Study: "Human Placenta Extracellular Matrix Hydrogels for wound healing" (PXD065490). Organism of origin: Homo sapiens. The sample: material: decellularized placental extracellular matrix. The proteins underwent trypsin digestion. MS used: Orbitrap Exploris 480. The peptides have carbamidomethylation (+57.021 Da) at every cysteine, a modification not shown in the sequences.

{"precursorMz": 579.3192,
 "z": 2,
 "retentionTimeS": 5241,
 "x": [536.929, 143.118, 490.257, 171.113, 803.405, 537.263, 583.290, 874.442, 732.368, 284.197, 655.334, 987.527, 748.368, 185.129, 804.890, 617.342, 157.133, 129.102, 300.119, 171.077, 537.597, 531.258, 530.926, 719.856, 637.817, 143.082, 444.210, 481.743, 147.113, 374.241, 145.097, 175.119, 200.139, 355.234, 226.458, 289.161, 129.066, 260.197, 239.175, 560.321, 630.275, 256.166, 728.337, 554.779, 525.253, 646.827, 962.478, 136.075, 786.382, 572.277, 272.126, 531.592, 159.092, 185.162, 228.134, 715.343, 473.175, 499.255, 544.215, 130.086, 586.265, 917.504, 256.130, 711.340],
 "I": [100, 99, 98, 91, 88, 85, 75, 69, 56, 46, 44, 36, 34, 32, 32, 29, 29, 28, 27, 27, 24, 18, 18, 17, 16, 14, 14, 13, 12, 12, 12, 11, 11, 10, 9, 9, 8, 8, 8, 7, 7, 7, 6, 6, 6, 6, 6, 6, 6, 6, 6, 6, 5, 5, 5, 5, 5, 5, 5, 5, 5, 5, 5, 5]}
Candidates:
1) AVLAAN[+0.9840]GWNLK [0.99]
Mods: deamidation on N6; Mass error: -0.2 ppm; Explained intensity: 41%; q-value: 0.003; Residues whose order the peaks leave open: A1-V2
Matched peaks: 147.113 (y1+), 260.197 (y2+), 374.241 (y3+), 560.321 (y4+), 617.342 (y5+), 732.368 (y6+), 803.405 (y7+), 874.442 (y8+), 987.527 (y9+), 171.113 (b2+), 284.197 (b3+), 355.234 (b4+), 129.102 (y1-H2O+), 130.086 (y1-NH3+), 715.343 (y6-NH3+), 786.382 (y7-NH3+), 143.118 (a2+), 256.166 (int(LAA)), 473.175 (int(N[+0.9840]GWN)), 159.092 (immonium W)